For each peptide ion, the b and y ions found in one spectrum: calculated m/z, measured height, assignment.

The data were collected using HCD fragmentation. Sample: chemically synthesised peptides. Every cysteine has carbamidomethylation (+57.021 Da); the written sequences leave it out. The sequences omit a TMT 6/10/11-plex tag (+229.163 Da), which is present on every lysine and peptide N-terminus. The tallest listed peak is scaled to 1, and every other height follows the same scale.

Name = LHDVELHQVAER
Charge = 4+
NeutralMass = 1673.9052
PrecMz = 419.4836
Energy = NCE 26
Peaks
298.174/1.000 = b(3)(2+)
474.267/0.990 = y(4)
375.199/0.970 = y(3)
412.229/0.930 = b(5)(2+)
240.660/0.820 = b(2)(2+)
602.326/0.750 = y(5)
401.222/0.710 = b(8)(3+)
343.254/0.520 = b(1)
598.307/0.470 = y(10)(2+)
537.301/0.440 = b(7)(2+)
936.535/0.410 = b(6)
370.196/0.360 = y(6)(2+)
540.793/0.340 = y(9)(2+)
175.119/0.290 = y(1)
426.738/0.290 = y(7)(2+)
491.259/0.290 = y(8)(2+)
823.451/0.290 = b(5)
468.771/0.280 = b(6)(2+)
347.708/0.270 = b(4)(2+)
358.536/0.230 = b(7)(3+)
595.340/0.230 = b(3)
480.313/0.190 = b(2)
739.385/0.190 = y(6)
304.162/0.140 = y(2)
601.330/0.120 = b(8)(2+)
301.666/0.090 = y(5)(2+)
434.245/0.080 = b(9)(3+)
444.893/0.050 = y(11)(3+)
694.409/0.050 = b(4)
852.469/0.050 = y(7)
981.511/0.040 = y(8)
188.103/0.020 = y(3)(2+)
237.637/0.020 = y(4)(2+)
457.924/0.020 = b(10)(3+)
650.864/0.020 = b(9)(2+)
686.383/0.020 = b(10)(2+)
500.938/0.010 = b(11)(3+)

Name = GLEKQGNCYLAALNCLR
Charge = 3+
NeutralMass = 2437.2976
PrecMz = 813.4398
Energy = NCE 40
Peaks
175.119/1.000 = y(1)
754.900/0.800 = b(9)(2+)
673.369/0.790 = b(8)(2+)
817.435/0.640 = y(7)
811.442/0.590 = b(10)(2+)
529.318/0.560 = b(3)
287.192/0.550 = b(1)
593.353/0.520 = b(7)(2+)
746.398/0.500 = y(6)
846.961/0.470 = b(11)(2+)
400.276/0.410 = b(2)
930.519/0.410 = y(8)
507.821/0.310 = b(5)(2+)
675.361/0.300 = y(5)
882.479/0.240 = b(12)(2+)
562.277/0.220 = y(4)
288.203/0.200 = y(2)
536.332/0.200 = b(6)(2+)
1093.582/0.180 = y(9)
443.792/0.170 = b(4)(2+)
448.234/0.160 = y(3)
1253.613/0.120 = y(10)
1424.677/0.120 = y(12)
1132.600/0.100 = b(16)(2+)

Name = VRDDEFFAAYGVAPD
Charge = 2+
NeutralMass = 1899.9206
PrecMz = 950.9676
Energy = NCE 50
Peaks
231.098/1.000 = y(2)
715.394/0.320 = b(4)
569.790/0.210 = b(7)(2+)
844.436/0.180 = b(5)
329.239/0.170 = b(1)
605.309/0.120 = b(8)(2+)
991.505/0.120 = b(6)
485.340/0.110 = b(2)
600.367/0.100 = b(3)
1138.573/0.050 = b(7)
1209.610/0.040 = b(8)
302.135/0.030 = y(3)
1280.647/0.030 = b(9)
134.045/0.010 = y(1)

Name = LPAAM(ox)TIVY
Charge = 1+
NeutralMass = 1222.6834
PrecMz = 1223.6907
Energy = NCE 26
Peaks
1042.617/1.000 = b(8)
943.548/0.910 = b(7)
881.444/0.570 = y(8)
343.254/0.450 = b(1)
830.464/0.330 = b(6)
582.381/0.310 = b(4)
729.417/0.230 = b(5)
511.344/0.190 = b(3)
440.307/0.030 = b(2)

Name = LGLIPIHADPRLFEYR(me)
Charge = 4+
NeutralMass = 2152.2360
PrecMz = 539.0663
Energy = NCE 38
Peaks
497.777/1.000 = y(7)(2+)
513.360/0.260 = b(3)
626.444/0.220 = b(4)
352.198/0.100 = y(2)
580.355/0.080 = b(9)(2+)
400.276/0.070 = b(2)
836.581/0.060 = b(6)
659.339/0.050 = y(10)(2+)
764.407/0.050 = y(12)(2+)
189.135/0.030 = y(1)
487.323/0.030 = b(7)(2+)
741.393/0.030 = y(5)
723.497/0.020 = b(5)
343.254/0.010 = b(1)
522.842/0.010 = b(8)(2+)
628.309/0.010 = y(4)
715.881/0.010 = y(11)(2+)
994.547/0.010 = y(7)